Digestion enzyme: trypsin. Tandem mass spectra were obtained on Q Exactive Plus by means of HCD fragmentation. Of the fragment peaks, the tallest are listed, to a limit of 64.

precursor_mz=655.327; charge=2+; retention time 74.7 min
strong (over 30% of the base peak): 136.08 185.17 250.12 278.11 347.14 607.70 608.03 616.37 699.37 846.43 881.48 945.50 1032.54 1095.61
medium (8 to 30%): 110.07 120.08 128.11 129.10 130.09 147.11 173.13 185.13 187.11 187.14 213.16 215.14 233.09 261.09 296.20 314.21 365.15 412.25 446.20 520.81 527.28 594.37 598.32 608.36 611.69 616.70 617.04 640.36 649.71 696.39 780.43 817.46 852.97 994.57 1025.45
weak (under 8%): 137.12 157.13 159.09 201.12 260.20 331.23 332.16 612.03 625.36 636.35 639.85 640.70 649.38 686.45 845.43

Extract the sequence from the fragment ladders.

The neutral mass is 1308.639 Da for the 2+ precursor at m/z 655.327.

From the C-terminus, the y series, with water plus one proton (19.018) as its origin:
y1 185.13: +166.11 = R(+10.01)
y3 412.25: +227.12 = a gap that may be A + R, or L/I + N, or Q + V (this step gives no order)
y4 527.28: +115.03 = D
y5 598.32: +71.04 = A
y6 699.37: +101.05 = T
y7 846.43: +147.06 = F
y8 945.50: +99.07 = V
y9 1032.54: +87.04 = S
What remains between the final y ion and the whole peptide (MH+)? 277.11 = a gap that may be N + Y (this step gives no order)

From a start of one proton (1.007), the b ions read from the N-terminal end:
b2 278.11: +277.10 = a gap that may be N + Y (this step gives no order)
b3 365.15: +87.04 = S

Putting the steps together: [277.10 Da]SVFTAD[227.12 Da]R(+10.01). This is not a full sequence.

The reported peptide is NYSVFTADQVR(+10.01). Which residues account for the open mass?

277.10 Da is NY, whose residues add up to 277.106.
227.12 Da is QV, whose residues add up to 227.127.
Its calculated mass is 1308.634 Da, and the precursor gives 1308.639.

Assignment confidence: 99%
What each peak is:
mz,ion
120.08,imm. F
136.08,imm. Y
185.13,y1
187.11,internal SV
250.12,a2
261.09,b2-NH3
278.11,b2
347.14,b3-H2O
365.15,b3
412.25,y3
446.20,b4-H2O
527.28,y4
598.32,y5
699.37,y6
846.43,y7
945.50,y8
1032.54,y9